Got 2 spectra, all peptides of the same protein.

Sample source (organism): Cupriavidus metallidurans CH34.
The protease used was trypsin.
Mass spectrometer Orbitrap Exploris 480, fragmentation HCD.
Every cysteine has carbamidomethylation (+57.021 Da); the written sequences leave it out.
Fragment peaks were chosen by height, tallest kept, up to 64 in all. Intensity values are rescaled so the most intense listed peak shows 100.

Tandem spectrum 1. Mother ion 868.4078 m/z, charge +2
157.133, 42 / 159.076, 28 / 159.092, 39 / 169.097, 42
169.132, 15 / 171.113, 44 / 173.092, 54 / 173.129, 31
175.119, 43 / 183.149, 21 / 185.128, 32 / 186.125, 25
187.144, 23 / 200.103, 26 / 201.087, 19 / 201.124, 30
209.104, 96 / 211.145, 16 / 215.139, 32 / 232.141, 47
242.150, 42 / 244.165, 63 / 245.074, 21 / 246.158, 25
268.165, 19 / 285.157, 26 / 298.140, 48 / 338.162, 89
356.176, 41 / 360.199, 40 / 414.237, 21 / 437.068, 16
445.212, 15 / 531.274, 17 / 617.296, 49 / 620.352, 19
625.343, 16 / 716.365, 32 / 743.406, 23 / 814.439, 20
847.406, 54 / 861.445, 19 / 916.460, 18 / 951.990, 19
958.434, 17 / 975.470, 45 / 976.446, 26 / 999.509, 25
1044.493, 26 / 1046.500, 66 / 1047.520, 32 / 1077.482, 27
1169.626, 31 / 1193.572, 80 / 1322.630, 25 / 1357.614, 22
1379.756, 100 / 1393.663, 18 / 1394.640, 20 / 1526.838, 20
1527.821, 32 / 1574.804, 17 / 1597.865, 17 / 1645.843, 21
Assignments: 175.119 -> y1 +R | 246.158 -> y2 +A | 360.199 -> y3 +N | 617.296 -> y6 +AAD | 716.365 -> y7 +V | 847.406 -> y8 +M | 975.470 -> y9 +Q | 1046.500 -> y10 +A | 1193.572 -> y11 +F | 1322.630 -> y12 +E | 1393.663 -> y13 +A | 159.076 -> b2 +SA | 958.434 -> y9-NH3 | 242.150 -> internal VAA | 298.140 -> internal PAE
Peptide: SASPAEFAQMVAADNAR
How sure: 0.99

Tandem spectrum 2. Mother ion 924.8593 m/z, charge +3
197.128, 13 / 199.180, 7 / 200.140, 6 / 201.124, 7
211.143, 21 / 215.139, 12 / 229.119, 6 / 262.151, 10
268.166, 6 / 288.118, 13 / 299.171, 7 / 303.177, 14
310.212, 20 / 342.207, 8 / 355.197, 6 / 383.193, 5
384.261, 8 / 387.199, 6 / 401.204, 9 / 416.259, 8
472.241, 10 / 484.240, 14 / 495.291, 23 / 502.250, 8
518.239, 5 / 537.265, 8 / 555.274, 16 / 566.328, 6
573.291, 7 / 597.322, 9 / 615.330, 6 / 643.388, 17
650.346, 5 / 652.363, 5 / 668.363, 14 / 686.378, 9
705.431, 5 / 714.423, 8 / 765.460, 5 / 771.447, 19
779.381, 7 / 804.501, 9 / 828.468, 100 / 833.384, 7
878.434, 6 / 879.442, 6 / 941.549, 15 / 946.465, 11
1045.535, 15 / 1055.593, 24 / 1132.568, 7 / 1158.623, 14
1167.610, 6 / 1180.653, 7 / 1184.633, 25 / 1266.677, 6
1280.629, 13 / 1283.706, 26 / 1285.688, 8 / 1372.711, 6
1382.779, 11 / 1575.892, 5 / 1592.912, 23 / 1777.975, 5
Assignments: 303.177 -> y3 +GAR | 416.259 -> y4 +I | 643.388 -> y7 +GGI | 714.423 -> y8 +A | 771.447 -> y9 +G | 828.468 -> y10 +G | 941.549 -> y11 +I | 1055.593 -> y12 +N | 1184.633 -> y13 +E | 1283.706 -> y14 +V | 1382.779 -> y15 +V | 1592.912 -> y17 +PL | 1777.975 -> y19 +GQ | 215.139 -> b2 +TI | 502.250 -> b5 +SAE | 615.330 -> b6 +L | 686.378 -> b7 +A | 1180.653 -> b12 | 1167.610 -> y13-NH3 | 1266.677 -> y14-NH3 | 1575.892 -> y17-NH3 | 197.128 -> b2-H2O | 355.197 -> b4-H2O | 484.240 -> b5-H2O | 597.322 -> b6-H2O | 668.363 -> b7-H2O | 201.124 -> internal IS | 211.143 -> internal PL | 229.119 -> internal VE | 268.166 -> internal APV | 288.118 -> internal SAE | 299.171 -> internal LGQ | 310.212 -> internal PVL | 401.204 -> internal ISAE | 495.291 -> internal PVLGQ | 652.363 -> internal PLVVEN
Peptide: TISAELAPVLGQPLVVENIGGAGGIIGAR
How sure: 0.99

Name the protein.
Extra-cytoplasmic solute receptor (bugT, Q1LCY5).

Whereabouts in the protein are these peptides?
TISAELAPVLGQPLVVENIGGAGGIIGAR (56-84), SASPAEFAQMVAADNAR (301-317).

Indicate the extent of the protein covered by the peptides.
Of the 332 residues in the protein, the peptides cover 46, or 14%.